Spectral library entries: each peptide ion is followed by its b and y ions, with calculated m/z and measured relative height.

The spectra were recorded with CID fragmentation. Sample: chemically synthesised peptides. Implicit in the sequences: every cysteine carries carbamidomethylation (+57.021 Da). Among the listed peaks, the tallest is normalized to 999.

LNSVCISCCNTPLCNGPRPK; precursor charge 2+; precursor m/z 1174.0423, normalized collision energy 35
(497.319 50) = y4
(554.341 90) = y5
(574.265 10) = b5
(668.384 80) = y6
(687.349 30) = b6
(707.340 10) = y12 2+
(774.381 20) = b7
(787.355 20) = y13 2+
(828.414 180) = y7
(830.871 100) = y14 2+
(887.413 100) = y15 2+
(934.412 20) = b8
(941.499 30) = y8
(1016.963 100) = y17 2+
(1038.551 999) = y9
(1052.463 80) = b18 2+
(1060.479 270) = y18 2+
(1094.443 50) = b9
(1100.990 20) = b19 2+
(1117.500 90) = y19 2+
(1139.599 180) = y10
(1208.486 30) = b10
(1253.642 120) = y11
(1309.533 130) = b11
(1406.586 10) = b12
(1413.673 190) = y12
(1519.670 30) = b13
(1573.703 240) = y13
(1660.735 539) = y14
(1679.701 10) = b14
(1773.819 90) = y15
(1793.744 20) = b15
(1850.765 10) = b16
(1933.850 110) = y16

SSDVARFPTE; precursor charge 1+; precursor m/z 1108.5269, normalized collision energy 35
(346.161 20) = y3
(460.204 10) = b5
(493.229 30) = y4
(616.305 180) = b6
(649.330 20) = y5
(720.367 40) = y6
(763.373 100) = b7
(819.436 999) = y7
(934.463 60) = y8
(961.474 50) = b9

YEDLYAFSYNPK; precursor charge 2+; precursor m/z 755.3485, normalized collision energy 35
(244.166 160) = y2
(293.113 140) = b2
(358.208 210) = y3
(408.140 310) = b3
(413.708 10) = y7 2+
(521.272 380) = y4
(551.782 10) = y9 2+
(608.304 589) = y5
(609.295 160) = y10 2+
(673.817 10) = y11 2+
(684.288 430) = b5
(826.409 999) = y7
(902.393 340) = b7
(989.473 949) = y8
(1102.557 130) = y9
(1152.488 130) = b9
(1217.584 370) = y10
(1266.531 210) = b10
(1346.626 20) = y11
(1363.584 20) = b11

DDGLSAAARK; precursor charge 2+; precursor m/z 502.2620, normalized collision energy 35
(231.061 100) = b2
(288.083 480) = b3
(302.182 80) = y6 2+
(303.214 40) = y2
(358.724 70) = y7 2+
(374.251 150) = y3
(387.235 979) = y8 2+
(401.167 110) = b4
(429.209 20) = b9 2+
(445.288 919) = y4
(488.199 60) = b5
(516.325 310) = y5
(559.236 30) = b6
(603.357 999) = y6
(630.273 20) = b7
(716.441 40) = y7
(773.463 60) = y8
(857.411 70) = b9

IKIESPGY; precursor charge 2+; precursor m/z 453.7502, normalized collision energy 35
(182.081 100) = y1
(239.103 50) = y2
(242.186 190) = b2
(336.155 390) = y3
(355.270 50) = b3
(363.213 10) = b7 2+
(423.187 999) = y4
(484.313 609) = b4
(552.230 30) = y5
(571.345 220) = b5
(665.314 320) = y6
(668.398 30) = b6
(725.419 160) = b7
(793.409 70) = y7

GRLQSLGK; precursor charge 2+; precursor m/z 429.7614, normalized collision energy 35
(147.113 150) = y1
(204.134 470) = y2
(214.130 70) = b2
(271.656 20) = b5 2+
(317.218 130) = y3
(327.214 50) = b3
(328.198 20) = b6 2+
(356.709 10) = b7 2+
(401.251 40) = y7 2+
(404.250 240) = y4
(455.272 220) = b4
(532.309 60) = y5
(542.305 240) = b5
(645.393 160) = y6
(655.389 999) = b6
(712.410 829) = b7

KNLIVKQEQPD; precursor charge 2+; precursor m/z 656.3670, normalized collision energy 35
(231.098 460) = y2
(243.145 40) = b2
(284.694 40) = b5 2+
(356.229 60) = b3
(359.156 40) = y3
(372.680 10) = y6 2+
(469.313 150) = b4
(477.293 20) = b8 2+
(478.756 30) = y8 2+
(488.199 20) = y4
(535.298 30) = y9 2+
(541.322 260) = b9 2+
(568.382 320) = b5
(589.848 110) = b10 2+
(592.320 60) = y10 2+
(616.257 110) = y5
(696.477 270) = b6
(744.352 380) = y6
(824.535 90) = b7
(843.421 390) = y7
(953.578 240) = b8
(956.505 190) = y8
(1069.589 150) = y9
(1081.636 999) = b9
(1183.632 270) = y10

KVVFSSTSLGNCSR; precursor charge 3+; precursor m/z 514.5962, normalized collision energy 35
(175.119 30) = y1
(262.151 60) = y2
(268.616 40) = y4 2+
(297.127 100) = y5 2+
(327.239 50) = b3
(353.669 120) = y6 2+
(397.185 100) = y7 2+
(418.729 50) = b8 2+
(422.182 80) = y3
(447.709 40) = y8 2+
(474.307 50) = b4
(475.271 410) = b9 2+
(491.225 20) = y9 2+
(503.782 190) = b10 2+
(534.741 20) = y10 2+
(536.225 260) = y4
(560.803 30) = b11 2+
(561.340 40) = b5
(593.246 999) = y5
(608.275 40) = y11 2+
(640.819 100) = b12 2+
(648.372 20) = b6
(657.809 20) = y12 2+
(684.335 50) = b13 2+
(706.330 120) = y6
(707.343 50) = y13 2+
(749.419 60) = b7
(793.362 30) = y7
(836.451 140) = b8
(949.535 40) = b9
(1006.557 20) = b10

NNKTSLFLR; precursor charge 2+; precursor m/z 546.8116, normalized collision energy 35
(175.119 40) = y1
(229.093 90) = b2
(288.203 50) = y2
(357.188 70) = b3
(432.769 190) = y7 2+
(435.271 110) = y3
(458.236 90) = b4
(459.756 20) = b8 2+
(489.790 110) = y8 2+
(635.388 360) = y5
(658.352 20) = b6
(736.435 999) = y6
(805.420 20) = b7
(864.530 250) = y7
(918.504 30) = b8

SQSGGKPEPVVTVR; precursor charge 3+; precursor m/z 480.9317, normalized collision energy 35
(216.098 110) = b2
(303.130 10) = b3
(335.716 40) = y6 2+
(375.235 20) = y3
(474.303 50) = y4
(541.322 10) = y10 2+
(569.833 140) = y11 2+
(613.349 999) = y12 2+
(670.425 20) = y6
(771.363 10) = b8